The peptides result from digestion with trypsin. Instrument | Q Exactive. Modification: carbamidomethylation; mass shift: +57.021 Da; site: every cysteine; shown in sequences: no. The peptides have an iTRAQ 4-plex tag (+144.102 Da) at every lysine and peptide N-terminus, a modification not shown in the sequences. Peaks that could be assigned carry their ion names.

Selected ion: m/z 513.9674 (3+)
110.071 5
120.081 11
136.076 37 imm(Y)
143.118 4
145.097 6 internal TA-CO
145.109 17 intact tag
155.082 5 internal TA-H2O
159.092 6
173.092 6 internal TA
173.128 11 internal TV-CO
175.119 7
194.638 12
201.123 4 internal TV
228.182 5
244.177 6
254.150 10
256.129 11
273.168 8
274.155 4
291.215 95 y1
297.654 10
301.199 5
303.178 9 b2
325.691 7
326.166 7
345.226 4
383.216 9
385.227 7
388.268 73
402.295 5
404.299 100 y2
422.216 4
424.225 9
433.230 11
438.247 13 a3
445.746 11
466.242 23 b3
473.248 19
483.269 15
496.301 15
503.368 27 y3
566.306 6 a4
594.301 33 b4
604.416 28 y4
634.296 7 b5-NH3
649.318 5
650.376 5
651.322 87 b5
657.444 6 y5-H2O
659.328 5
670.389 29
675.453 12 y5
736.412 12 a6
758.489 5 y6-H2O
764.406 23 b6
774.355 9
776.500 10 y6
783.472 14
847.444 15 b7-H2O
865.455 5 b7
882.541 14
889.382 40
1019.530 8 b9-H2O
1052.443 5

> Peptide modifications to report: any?
The answer is no.

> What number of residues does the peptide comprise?
Residue count: 12.

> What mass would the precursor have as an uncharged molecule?
That works out to 1538.880 Da: (m/z − 1.00728) × 3.

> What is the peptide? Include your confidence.
GTYQGLTATVLK
Confidence in the match: strong